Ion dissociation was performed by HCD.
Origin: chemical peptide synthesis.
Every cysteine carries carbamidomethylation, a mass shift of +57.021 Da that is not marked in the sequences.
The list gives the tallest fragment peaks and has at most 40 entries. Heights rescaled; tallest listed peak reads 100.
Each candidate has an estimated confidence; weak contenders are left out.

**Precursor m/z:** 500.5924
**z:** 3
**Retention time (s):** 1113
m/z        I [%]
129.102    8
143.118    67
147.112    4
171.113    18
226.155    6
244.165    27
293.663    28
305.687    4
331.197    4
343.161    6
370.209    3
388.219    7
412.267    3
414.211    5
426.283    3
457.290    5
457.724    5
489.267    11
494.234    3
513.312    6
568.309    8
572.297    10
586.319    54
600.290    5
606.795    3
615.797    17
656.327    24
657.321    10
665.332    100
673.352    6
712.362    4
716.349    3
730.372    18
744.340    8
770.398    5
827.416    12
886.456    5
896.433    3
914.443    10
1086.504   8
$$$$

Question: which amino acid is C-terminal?
The residue is lysine (K).

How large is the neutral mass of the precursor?
Multiplying (m/z − 1.00728) by 3 gives a neutral mass of 1498.755 Da.

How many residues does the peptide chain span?
15 residues in total.

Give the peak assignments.
147.112 y1 +K; 244.165 y2 +P; 331.197 y3 +S; 388.219 y4 +G; 489.267 y5 +T; 586.319 y6 +P; 293.663 y6++; 673.352 y7 +S; 730.372 y8 +G; 494.234 y10++ +PC; 615.797 y12++ +RS; 665.332 y13++ +V; 171.113 b2 +GI; 426.283 b4 +VR; 513.312 b5 +S; 305.687 b6++ +P; 770.398 b7 +C; 827.416 b8 +G; 414.211 b8++; 914.443 b9 +S; 457.724 b9++; 129.102 y1-H2O; 226.155 y2-H2O; 370.209 y4-H2O; 568.309 y6-H2O; 656.327 y7-NH3; 712.362 y8-H2O; 606.795 y12-H2O++; 896.433 b9-H2O; 143.118 a2; 886.456 a9; 343.161 int(GSPT)

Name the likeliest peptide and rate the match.
GIVRSPCGSPTGSPK (prob. 0.99)

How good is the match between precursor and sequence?
The mass error is -0.6 ppm, as the calculated m/z is 500.5927.